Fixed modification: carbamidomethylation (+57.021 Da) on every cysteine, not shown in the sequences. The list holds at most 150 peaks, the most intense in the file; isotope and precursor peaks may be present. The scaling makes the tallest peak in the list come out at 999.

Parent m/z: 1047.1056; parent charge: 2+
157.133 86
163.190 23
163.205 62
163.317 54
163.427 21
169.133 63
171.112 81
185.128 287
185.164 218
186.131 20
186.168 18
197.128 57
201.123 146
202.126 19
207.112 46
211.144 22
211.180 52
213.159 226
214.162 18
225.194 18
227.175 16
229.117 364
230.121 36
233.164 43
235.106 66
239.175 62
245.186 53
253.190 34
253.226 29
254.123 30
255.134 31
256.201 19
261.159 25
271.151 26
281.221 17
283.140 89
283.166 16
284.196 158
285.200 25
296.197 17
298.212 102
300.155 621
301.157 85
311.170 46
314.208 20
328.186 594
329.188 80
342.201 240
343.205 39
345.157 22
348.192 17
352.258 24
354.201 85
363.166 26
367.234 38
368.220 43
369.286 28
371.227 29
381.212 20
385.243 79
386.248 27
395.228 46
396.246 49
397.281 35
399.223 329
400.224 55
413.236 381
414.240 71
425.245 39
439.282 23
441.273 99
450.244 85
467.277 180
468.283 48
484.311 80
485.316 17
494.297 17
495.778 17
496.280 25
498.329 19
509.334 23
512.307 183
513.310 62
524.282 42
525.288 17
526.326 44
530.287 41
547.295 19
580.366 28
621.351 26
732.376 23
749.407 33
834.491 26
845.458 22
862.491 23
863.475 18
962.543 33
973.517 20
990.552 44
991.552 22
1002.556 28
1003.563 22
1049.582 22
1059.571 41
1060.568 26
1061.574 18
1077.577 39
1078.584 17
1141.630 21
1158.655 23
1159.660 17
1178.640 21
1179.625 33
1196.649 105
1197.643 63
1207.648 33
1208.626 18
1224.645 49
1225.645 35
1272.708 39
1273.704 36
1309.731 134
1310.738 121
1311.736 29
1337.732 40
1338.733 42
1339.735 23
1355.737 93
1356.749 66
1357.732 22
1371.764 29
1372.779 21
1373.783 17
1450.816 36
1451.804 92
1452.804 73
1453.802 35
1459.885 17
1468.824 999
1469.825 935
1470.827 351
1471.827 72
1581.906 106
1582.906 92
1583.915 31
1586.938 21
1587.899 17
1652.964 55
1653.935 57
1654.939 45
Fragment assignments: a2 185.164; a2 iso1 186.168; b2 213.159; b2 iso1 214.162; y2-H2O 227.175; y2 245.186; internal PGQ 283.140; internal LAI 298.212; internal DLA 300.155; internal DLA iso1 301.157; internal PVN 311.170; b3 328.186; b3 iso1 329.188; internal LDL 342.201; internal LDL iso1 343.205; internal QSF-H2O 345.157; internal SFL 348.192; internal QSF 363.166; internal LDLA 413.236; internal LDLA iso1 414.240; b4 441.273; a5 484.311; a5 iso1 485.316; b5-H2O 494.297; b5 512.307; b5 iso1 513.310; internal PGQLQ 524.282; internal PGQLQ iso1 525.288; y9 1002.556; y9 iso1 1003.563; y10-NH3 1141.630; y10 1158.655; y10 iso1 1159.660; y11 1272.708; y11 iso1 1273.704; y12 1371.764; y12 iso1 1372.779; y12 iso2 1373.783; y13-H2O 1450.816; y13-NH3 1451.804; y13-NH3 iso1 1452.804; y13-NH3 iso2 1453.802; y13 1468.824; y13 iso1 1469.825; y13 iso2 1470.827; y13 iso3 1471.827; y14 1581.906; y14 iso1 1582.906; y14 iso2 1583.915; y15 1652.964
Top candidate: VLDLAIPVNRPGQLQSFLL
P(correct): 30%
Next best: VLDLAIPVNRPGQIQSFLL (30%); VLDLALPVNRPGQLQSFLL (30%)
I/L variants: identical fragment masses.

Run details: Cleavage enzyme: trypsin. The fragmentation method was HCD.